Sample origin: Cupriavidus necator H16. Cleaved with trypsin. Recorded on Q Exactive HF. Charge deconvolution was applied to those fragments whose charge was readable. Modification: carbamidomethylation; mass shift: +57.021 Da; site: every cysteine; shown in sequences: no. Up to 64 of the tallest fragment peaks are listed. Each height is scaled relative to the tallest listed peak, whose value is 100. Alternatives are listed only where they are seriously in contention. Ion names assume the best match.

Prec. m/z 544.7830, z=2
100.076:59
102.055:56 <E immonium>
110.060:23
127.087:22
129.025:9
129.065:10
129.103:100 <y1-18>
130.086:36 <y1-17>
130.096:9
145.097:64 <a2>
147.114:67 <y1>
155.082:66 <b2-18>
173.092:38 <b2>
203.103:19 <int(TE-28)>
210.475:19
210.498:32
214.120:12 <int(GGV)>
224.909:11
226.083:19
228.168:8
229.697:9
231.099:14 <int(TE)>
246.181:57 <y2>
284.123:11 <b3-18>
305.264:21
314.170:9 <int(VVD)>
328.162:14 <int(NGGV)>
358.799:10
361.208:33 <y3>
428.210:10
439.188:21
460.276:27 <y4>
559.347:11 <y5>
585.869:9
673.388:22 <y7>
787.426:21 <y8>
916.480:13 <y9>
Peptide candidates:
1) ATENGGVVDVK	0.99
Modified residues: none
Precursor mass error: +0.5 ppm
Matched intensity: 70%
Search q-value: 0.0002
Order not fixed by the main ion series: A1-T2